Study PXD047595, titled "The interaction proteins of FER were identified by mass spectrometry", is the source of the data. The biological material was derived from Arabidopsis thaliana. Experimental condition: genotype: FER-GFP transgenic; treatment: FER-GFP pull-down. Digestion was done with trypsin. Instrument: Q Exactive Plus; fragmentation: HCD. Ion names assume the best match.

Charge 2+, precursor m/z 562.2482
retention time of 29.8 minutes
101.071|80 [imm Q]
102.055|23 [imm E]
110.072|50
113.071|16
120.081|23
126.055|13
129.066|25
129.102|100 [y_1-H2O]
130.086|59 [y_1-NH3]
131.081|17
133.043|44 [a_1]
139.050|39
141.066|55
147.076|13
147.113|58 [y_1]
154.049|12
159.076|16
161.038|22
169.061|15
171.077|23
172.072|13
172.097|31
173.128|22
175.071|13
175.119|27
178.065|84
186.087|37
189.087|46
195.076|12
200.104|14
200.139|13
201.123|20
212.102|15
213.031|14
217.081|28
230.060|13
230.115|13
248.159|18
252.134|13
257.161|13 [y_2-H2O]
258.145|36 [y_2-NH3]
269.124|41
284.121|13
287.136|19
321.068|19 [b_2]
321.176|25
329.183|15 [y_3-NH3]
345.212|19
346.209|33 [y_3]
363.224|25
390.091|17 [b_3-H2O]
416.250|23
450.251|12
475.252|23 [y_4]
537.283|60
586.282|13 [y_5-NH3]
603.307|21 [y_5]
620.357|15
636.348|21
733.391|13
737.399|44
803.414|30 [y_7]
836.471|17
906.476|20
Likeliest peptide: C[Carbamidomethyl]C[Carbamidomethyl]SLQEAQK [99%]
Molecular formula: C43H74N14O17S2
Error: +1.8 ppm
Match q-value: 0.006
Measured neutral mass: 1122.482 Da
Order not shown by the fragments: S3-L4, A7-Q8